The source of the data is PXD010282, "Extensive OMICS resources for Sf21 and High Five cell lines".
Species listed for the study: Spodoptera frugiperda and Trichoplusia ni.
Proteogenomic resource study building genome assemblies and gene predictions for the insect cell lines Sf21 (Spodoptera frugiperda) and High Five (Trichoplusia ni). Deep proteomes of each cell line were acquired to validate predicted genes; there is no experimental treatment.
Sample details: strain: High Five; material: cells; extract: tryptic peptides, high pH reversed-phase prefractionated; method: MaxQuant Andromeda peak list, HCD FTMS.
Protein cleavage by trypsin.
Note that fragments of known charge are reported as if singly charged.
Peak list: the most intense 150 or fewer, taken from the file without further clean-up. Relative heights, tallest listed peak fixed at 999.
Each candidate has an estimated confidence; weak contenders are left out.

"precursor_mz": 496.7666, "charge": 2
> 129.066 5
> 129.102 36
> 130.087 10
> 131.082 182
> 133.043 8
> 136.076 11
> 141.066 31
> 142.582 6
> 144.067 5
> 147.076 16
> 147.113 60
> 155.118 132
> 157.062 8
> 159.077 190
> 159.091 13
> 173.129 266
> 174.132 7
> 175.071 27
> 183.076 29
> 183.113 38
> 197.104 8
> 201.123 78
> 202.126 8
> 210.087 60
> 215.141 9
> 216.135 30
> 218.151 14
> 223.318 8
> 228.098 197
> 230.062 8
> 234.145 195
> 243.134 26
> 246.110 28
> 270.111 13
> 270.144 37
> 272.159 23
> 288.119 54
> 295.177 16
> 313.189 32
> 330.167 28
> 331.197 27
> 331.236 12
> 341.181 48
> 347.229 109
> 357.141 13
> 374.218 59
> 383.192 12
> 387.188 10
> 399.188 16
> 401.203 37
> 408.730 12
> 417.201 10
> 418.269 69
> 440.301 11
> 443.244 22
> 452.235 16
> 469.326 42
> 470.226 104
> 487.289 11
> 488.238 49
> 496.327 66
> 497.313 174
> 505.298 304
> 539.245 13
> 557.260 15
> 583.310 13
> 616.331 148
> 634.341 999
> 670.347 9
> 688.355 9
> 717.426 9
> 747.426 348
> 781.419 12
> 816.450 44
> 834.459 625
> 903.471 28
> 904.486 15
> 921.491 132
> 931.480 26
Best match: ASSIESALSK
P(correct): 0.99
Modifications: none; Mass error: +0.1 ppm; Bond coverage: 9 of 9; Protein's organism: Trichoplusia ni
Peak annotations:
mz,ion
129.102,y1-H2O
130.087,y1-NH3
131.082,a2
141.066,b2-H2O
147.076,SS-CO internal
147.113,y1
157.062,SS-H2O internal
159.077,b2
173.129,SI-CO internal
174.132,SI-CO internal 13C
175.071,SS internal
183.113,SI-H2O internal
201.123,SI internal
202.126,SI internal 13C
215.141,IE-CO internal
216.135,y2-H2O
228.098,b3-H2O
234.145,y2
243.134,IE internal
246.110,b3
270.111,ESA-H2O internal
272.159,SAL internal
288.119,ESA internal
330.167,SIE internal
341.181,b4-H2O
347.229,y3
374.218,y7^2
401.203,IESA internal
408.730,y8-H2O^2
417.201,SSIE internal
418.269,y4
470.226,b5-H2O
487.289,y5-H2O
488.238,b5
505.298,y5
557.260,b6-H2O
616.331,y6-H2O
634.341,y6
747.426,y7
816.450,y8-H2O
834.459,y8
903.471,y9-H2O
921.491,y9